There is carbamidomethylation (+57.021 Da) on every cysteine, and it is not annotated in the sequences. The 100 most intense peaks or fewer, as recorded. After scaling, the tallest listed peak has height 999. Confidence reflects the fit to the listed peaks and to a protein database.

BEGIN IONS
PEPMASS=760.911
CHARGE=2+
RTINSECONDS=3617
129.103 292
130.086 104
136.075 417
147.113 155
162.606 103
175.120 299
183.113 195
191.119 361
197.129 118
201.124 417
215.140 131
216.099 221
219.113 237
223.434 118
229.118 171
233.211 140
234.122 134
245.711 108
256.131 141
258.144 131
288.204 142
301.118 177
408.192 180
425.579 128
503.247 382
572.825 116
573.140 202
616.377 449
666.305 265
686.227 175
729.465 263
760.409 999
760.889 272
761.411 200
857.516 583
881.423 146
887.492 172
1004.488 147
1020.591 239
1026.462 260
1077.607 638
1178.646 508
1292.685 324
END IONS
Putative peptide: EVNTGYQLLNTIR, secure
Modified residues: none | Share of listed intensity explained: 45% | Bonds covered: 9 of 12 | Neutral mass: 1519.807 Da | Residues whose order the peaks leave open: E1-V2, L9-T11
Fragment matches:
ion	m/z
immonium Y	136.075
y1	175.120
internal TI-H2O	197.129
a2	201.124
internal TI	215.140
internal NT	216.099
b2	229.118
y2	288.204
y5	616.377
y6	729.465
y7	857.516
y8	1020.591
y9	1077.607
y10	1178.646
y11	1292.685

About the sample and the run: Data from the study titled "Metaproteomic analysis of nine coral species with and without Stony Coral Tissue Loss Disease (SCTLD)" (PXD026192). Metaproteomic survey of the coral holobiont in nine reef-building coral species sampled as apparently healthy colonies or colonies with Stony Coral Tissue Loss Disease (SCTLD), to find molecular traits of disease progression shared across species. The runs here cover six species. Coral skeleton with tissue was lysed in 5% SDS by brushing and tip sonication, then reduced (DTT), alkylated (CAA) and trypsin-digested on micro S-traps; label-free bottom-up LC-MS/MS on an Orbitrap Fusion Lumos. Proteolysis: trypsin. Acquired on Orbitrap Fusion Lumos.